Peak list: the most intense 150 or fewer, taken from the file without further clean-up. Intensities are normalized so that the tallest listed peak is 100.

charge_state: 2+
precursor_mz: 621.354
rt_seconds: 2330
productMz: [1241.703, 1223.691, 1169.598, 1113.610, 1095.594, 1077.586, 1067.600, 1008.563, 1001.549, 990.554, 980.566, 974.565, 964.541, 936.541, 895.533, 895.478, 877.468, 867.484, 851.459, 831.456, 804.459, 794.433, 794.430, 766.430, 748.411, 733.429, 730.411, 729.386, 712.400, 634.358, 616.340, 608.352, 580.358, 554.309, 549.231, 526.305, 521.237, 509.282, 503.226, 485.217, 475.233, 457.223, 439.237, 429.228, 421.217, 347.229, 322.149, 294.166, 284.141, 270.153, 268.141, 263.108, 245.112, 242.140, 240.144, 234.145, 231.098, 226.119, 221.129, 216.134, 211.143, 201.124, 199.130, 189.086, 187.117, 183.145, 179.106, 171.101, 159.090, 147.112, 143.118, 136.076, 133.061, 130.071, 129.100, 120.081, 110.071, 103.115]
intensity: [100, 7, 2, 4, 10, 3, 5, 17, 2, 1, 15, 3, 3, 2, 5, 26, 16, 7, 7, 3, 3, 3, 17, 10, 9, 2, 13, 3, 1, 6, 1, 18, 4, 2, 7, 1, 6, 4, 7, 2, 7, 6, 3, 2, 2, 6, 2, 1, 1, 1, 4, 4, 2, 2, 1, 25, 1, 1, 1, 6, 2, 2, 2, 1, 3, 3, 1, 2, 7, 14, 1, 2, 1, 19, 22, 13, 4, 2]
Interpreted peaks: 147.11 = y1 | 159.09 = imm W | 216.13 = y2-H2O | 234.15 = y2 | 240.14 = a2 | 268.14 = b2 | 322.15 = b3-NH3 | 347.23 = y3 | 421.22 = b4-NH3 | 439.24 = b8-H2O 2+ | 509.28 = b5 | 580.36 = a6 | 608.35 = b6 | 616.34 = y5-H2O | 634.36 = y5 | 733.43 = y6 | 766.43 = a7 | 794.43 = b7 | 804.46 = y7 | 867.48 = a8 | 877.47 = b8-H2O | 895.48 = b8 | 974.57 = y9 | 980.57 = a9 | 990.55 = b9-H2O | 1008.56 = b9 | 1067.60 = a10 | 1077.59 = b10-H2O | 1095.59 = b10 | 1241.70 = prec
Call: (pyro)-QRAVAVWTLSK, confident, 99%
Modifications: cyclisation to pyroglutamate on the N-terminus
Monoisotopic mass: 1240.6928 Da
Explained intensity: 63%
Backbone bonds with an ion: 8 of 10
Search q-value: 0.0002
Observed mass: 1240.693 Da
Order taken from the database: Q1-R2, A3-V4

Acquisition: Proteins were subjected to digestion with trypsin.